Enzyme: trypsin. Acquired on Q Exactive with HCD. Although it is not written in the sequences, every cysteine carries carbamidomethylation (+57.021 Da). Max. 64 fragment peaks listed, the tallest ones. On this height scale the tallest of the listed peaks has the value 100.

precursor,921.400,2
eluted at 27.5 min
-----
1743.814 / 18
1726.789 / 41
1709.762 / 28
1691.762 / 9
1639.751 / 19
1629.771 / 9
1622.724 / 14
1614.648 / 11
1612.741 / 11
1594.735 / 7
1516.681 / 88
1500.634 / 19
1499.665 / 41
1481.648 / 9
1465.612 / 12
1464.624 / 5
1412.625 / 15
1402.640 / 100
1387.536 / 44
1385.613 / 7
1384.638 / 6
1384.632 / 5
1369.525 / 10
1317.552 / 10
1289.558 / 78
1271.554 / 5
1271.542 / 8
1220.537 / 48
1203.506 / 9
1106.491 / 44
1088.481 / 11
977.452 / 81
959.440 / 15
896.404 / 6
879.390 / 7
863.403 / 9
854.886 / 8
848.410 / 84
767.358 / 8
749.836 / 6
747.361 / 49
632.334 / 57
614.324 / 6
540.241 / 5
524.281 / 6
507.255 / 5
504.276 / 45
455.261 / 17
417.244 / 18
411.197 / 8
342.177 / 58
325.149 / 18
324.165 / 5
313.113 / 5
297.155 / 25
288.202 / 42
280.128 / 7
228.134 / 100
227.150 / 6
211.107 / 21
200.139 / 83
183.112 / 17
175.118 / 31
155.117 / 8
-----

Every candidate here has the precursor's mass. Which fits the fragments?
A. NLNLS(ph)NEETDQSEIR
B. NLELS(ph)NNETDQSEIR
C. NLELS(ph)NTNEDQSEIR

NLNLS(ph)NEETDQSEIR, labeled A. Matched b and y ion counts: 15 for A, 10 for B and 8 for C.

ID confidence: 99%
Peak annotations:
- 175.118: y1
- 200.139: a2
- 211.107: b2-NH3
- 228.134: b2
- 288.202: y2
- 324.165: b3-H2O
- 325.149: b3-NH3
- 342.177: b3
- 417.244: y3
- 455.261: b4
- 504.276: y4
- 524.281: b5-H3PO4
- 614.324: y5-H2O
- 632.334: y5
- 747.361: y6
- 848.410: y7
- 896.404: b8-H3PO4
- 959.440: y8-H2O
- 977.452: y8
- 1088.481: y9-H2O
- 1106.491: y9
- 1203.506: y10-NH3
- 1220.537: y10
- 1289.558: y11-H3PO4
- 1369.525: y11-H2O
- 1387.536: y11
- 1402.640: y12-H3PO4
- 1516.681: y13-H3PO4
- 1614.648: y13
- 1629.771: y14-H3PO4